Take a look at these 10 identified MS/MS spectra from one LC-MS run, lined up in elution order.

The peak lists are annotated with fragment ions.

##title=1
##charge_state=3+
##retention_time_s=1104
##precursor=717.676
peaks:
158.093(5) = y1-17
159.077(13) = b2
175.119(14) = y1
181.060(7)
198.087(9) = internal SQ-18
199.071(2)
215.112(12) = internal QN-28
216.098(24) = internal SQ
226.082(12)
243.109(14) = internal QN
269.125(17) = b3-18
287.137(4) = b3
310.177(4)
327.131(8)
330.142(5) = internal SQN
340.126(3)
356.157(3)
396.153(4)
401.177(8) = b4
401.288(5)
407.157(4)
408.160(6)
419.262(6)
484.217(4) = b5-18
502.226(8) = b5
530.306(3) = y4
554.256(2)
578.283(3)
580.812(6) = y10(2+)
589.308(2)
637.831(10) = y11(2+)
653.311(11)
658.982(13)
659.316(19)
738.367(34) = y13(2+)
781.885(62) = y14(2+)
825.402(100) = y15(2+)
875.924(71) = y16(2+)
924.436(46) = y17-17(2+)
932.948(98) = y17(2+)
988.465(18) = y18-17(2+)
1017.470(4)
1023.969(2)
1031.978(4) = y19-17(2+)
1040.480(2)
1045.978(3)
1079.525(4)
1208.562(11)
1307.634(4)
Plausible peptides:
1. ASQNTSSSNNSTRGTQNQLR | 0.99

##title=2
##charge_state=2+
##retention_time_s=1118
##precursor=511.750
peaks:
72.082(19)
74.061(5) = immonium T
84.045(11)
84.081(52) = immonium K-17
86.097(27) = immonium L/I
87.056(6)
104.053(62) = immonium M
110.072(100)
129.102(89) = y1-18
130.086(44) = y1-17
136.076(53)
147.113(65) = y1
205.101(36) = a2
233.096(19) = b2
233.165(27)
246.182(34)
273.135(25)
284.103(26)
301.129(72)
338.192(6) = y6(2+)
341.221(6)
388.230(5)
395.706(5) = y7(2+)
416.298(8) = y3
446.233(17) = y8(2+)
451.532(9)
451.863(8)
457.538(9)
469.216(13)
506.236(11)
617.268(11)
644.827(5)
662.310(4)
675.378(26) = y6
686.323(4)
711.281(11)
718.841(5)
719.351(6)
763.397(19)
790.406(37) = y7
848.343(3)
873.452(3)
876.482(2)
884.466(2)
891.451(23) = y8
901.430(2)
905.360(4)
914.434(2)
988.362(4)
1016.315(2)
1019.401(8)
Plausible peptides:
1. MTDSGDRLK | 0.99

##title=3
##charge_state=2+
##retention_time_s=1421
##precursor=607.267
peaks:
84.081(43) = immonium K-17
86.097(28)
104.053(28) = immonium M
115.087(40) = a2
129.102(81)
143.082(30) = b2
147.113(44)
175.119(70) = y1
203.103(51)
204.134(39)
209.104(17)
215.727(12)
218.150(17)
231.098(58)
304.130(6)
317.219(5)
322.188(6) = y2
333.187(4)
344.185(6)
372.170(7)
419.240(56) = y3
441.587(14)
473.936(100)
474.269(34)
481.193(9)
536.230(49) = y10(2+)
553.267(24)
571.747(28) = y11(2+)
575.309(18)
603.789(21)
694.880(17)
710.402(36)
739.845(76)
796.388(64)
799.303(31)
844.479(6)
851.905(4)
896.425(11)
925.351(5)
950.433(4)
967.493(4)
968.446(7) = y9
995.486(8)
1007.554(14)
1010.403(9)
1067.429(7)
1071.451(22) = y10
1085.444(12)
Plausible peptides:
1. AACGKGGM(ox)CPFR | 0.99

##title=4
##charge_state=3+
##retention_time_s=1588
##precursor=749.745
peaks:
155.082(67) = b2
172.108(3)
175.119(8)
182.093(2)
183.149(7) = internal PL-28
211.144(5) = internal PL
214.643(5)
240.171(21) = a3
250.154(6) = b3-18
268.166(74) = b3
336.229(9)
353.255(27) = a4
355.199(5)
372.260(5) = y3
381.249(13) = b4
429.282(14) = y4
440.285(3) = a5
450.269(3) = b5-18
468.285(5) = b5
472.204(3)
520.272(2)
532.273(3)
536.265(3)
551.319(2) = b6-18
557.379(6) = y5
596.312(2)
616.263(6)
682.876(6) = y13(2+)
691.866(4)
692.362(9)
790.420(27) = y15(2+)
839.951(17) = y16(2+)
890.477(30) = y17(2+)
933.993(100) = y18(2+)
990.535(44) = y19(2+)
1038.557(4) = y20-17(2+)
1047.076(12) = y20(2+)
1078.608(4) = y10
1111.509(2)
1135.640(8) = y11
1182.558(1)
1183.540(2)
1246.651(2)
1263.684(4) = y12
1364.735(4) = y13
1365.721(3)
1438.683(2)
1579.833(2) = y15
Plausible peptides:
1. GPLLSTVSQTQGHNAAQKGPKK | 0.99

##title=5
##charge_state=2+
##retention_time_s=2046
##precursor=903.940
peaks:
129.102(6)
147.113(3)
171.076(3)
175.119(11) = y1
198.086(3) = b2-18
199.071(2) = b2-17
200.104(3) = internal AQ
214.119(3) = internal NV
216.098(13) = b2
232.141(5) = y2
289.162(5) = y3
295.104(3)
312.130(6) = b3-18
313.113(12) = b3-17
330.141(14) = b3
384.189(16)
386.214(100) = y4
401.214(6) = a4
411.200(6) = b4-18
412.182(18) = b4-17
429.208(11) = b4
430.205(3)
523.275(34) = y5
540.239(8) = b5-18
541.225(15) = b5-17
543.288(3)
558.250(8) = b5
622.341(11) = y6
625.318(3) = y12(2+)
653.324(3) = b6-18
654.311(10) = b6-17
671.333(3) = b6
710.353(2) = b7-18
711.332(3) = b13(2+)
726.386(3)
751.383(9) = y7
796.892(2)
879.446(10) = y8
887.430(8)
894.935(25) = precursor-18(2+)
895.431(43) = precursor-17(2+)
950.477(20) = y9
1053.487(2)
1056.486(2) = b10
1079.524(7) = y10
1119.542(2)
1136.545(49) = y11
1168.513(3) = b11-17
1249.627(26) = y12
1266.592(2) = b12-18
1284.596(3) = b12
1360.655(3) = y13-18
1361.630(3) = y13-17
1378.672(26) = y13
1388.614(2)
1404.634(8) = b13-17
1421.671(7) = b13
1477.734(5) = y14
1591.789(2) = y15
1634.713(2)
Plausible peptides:
1. QSNVELGEAQEVHPGGR | 0.99

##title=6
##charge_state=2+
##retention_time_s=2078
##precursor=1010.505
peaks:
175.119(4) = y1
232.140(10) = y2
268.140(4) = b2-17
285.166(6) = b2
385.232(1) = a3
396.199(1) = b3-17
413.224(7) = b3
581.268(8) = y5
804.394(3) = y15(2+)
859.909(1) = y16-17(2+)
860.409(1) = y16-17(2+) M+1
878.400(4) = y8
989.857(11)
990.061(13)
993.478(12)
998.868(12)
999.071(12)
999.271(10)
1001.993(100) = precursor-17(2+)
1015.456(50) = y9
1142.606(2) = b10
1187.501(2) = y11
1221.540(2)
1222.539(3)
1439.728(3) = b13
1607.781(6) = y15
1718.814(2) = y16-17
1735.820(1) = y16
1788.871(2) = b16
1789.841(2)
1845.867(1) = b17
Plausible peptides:
1. QRQPPLLGDHPAEYGEGR | 0.90

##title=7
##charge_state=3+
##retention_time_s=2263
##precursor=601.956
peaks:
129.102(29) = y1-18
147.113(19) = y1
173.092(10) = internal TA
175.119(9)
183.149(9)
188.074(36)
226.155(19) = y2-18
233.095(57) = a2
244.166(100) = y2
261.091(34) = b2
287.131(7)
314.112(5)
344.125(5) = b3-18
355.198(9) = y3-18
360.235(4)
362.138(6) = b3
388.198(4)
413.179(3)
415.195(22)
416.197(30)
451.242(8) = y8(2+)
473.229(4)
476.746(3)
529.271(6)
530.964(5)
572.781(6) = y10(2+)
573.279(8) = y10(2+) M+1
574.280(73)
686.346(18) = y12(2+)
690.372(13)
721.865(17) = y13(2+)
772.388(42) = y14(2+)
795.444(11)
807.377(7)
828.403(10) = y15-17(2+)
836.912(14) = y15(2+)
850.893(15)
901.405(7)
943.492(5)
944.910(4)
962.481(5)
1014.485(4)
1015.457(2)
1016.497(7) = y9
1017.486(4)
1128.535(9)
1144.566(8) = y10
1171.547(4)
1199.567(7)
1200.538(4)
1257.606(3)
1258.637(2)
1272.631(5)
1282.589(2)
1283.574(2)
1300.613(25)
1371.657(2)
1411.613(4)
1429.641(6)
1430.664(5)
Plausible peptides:
1. METANLQDDRSGLEPK | 0.99

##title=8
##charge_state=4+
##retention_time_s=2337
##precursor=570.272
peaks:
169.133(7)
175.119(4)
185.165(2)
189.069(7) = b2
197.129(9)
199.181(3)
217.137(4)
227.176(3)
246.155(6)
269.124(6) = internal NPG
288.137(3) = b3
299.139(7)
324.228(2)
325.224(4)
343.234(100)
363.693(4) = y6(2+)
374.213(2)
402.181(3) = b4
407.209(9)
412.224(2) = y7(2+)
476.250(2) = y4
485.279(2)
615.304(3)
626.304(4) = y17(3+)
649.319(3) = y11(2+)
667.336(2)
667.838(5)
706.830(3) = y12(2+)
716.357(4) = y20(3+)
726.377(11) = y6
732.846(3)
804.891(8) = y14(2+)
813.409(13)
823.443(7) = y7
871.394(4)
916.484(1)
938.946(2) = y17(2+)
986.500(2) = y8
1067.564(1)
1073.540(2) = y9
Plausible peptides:
1. MGVNPGNPVDSHSYPHIQNSK | 0.99

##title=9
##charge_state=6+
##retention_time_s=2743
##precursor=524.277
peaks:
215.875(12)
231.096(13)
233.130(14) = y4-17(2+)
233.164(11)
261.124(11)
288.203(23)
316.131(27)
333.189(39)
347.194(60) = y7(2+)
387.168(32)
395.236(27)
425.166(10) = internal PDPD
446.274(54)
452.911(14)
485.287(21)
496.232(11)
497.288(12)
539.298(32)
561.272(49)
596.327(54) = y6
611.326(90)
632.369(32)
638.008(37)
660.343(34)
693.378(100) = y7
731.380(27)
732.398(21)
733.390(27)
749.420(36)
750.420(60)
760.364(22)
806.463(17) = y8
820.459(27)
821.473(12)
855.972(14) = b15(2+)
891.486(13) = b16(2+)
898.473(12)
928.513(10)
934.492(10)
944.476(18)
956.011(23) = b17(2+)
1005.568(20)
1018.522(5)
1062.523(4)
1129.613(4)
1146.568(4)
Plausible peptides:
1. ELRPQGLPRPKPEPDAEPDPDLPGGGLHR | 0.90

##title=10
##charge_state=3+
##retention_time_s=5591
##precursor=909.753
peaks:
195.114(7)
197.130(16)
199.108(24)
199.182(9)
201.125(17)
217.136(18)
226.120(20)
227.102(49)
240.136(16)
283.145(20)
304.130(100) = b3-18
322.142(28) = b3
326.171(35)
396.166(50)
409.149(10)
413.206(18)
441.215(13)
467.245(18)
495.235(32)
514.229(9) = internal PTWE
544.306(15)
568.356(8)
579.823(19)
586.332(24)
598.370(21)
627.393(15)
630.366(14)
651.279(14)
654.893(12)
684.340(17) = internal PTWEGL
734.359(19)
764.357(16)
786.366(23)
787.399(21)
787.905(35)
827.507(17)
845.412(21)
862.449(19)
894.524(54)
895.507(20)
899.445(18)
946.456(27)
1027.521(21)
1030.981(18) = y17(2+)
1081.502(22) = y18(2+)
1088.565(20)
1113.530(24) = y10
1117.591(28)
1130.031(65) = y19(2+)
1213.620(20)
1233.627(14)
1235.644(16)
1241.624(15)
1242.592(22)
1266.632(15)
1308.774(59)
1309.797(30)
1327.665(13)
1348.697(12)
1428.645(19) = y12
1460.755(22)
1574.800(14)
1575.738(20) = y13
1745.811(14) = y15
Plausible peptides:
1. GTYFPTWEGLFWEKASGFEESMK | 0.90

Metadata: This one is from Mus musculus. Experimental condition: material: nuclear extract; extract: GFP-trap immunoprecipitate. Proteins were proteolysed with trypsin. Spectra from Q Exactive HF-X, fragmentation method HCD.